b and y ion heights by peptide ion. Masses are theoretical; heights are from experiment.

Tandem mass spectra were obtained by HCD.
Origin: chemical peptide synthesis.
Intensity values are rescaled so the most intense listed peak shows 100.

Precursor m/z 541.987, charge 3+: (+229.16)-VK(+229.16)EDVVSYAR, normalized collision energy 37
175.12 37 y1
246.16 3 y2
329.24 8 b1
343.75 5 b2^2
408.27 9 b3^2
409.22 2 y3
465.79 100 b4^2
496.25 8 y4
515.32 30 b5^2
564.86 31 b6^2
595.32 10 y5
608.37 46 b7^2
648.36 21 y9^2
689.90 11 b8^2
694.39 44 y6
725.42 20 b9^2
809.42 8 y7
938.46 7 y8
1128.70 1 b6
1215.73 2 b7
1295.72 2 y9

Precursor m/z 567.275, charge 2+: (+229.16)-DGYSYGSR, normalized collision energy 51
175.12 100 y1
262.15 10 y2
319.17 12 y3
345.20 84 b1
402.22 76 b2
482.24 10 y4
565.28 78 b3
569.27 12 y5
652.31 50 b4
732.33 3 y6
789.35 30 y7
815.38 3 b5
872.40 2 b6

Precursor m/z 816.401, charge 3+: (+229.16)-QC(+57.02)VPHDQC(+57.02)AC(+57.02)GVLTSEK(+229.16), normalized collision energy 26
358.23 2 b1
376.28 12 y1
426.22 6 b5^2
483.74 15 b6^2
505.32 10 y2
518.26 5 b2
547.77 27 b7^2
561.80 1 y8^2
592.35 31 y3
617.33 31 b3
627.78 32 b8^2
663.30 37 b9^2
693.40 58 y4
741.37 2 y11^2
743.32 34 b10^2
771.83 54 b11^2
806.48 71 y5
821.36 100 b12^2
851.44 12 b5
867.41 2 y13^2
877.90 45 b13^2
905.55 11 y6
915.94 24 y14^2
928.43 10 b14^2
962.57 29 y7
965.47 2 y15^2
966.47 9 b6
971.94 2 b15^2
1036.46 5 b16^2
1045.49 2 y16^2
1094.53 4 b7
1122.60 23 y8
1193.64 12 y9
1254.56 1 b8
1325.59 3 b9
1353.67 7 y10
1481.73 3 y11
1596.76 2 y12